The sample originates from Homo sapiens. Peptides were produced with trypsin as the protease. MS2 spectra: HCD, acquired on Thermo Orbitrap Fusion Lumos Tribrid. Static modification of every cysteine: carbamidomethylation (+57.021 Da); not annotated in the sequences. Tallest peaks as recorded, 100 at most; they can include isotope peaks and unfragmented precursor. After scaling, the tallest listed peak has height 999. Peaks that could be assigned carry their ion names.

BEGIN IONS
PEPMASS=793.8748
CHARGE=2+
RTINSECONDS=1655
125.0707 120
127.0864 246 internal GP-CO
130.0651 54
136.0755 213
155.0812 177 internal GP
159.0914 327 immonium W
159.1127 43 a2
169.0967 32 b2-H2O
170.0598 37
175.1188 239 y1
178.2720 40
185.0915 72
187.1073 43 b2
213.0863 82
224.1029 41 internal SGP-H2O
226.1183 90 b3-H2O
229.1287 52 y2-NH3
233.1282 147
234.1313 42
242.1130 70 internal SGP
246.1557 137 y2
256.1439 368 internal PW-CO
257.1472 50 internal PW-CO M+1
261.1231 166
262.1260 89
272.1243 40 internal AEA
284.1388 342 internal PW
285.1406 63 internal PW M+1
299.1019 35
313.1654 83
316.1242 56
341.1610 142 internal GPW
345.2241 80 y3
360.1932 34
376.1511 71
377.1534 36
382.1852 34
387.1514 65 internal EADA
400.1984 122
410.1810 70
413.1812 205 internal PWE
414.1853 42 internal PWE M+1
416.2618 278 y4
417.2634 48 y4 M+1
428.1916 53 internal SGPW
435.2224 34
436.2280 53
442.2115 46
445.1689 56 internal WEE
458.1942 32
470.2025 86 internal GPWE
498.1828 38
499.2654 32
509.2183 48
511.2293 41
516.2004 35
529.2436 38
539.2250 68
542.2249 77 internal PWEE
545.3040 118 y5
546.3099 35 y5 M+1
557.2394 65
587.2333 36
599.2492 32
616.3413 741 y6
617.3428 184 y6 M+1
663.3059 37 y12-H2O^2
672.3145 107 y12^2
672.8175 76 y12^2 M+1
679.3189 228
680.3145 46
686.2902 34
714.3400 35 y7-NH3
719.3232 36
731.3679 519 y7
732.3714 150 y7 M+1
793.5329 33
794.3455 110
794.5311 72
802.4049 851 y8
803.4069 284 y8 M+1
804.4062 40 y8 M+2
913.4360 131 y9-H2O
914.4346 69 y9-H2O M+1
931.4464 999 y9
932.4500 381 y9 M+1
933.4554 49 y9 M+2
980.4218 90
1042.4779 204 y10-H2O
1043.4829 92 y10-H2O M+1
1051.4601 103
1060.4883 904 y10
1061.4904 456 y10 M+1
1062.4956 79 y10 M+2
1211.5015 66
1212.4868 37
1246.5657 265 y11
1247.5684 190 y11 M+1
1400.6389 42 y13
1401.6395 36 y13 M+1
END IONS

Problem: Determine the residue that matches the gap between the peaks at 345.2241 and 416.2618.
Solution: The spacing of 71.0377 matches alanine (A), whose residue mass is 71.0371.

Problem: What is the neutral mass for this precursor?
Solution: 1585.735 Da, from (m/z − 1.00728) × 2.

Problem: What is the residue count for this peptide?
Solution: It has 15 residues.

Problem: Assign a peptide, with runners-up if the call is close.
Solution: VSGPWEEADAEAVAR, very strong, 99%

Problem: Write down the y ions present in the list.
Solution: y1, y2, y3, y4, y5, y6, y7, y8, y9, y10, y11, y12 and y13.

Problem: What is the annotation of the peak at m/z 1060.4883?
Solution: At m/z 1060.4883: y10, corresponding to the last 10 residues (EEADAEAVAR), charge 1+.

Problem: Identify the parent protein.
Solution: Latent-transforming growth factor beta-binding protein 4 (LTBP4, Q8N2S1), residues 240 to 254.

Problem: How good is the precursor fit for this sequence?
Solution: The computed m/z is 793.8759; the error is therefore -1.4 ppm.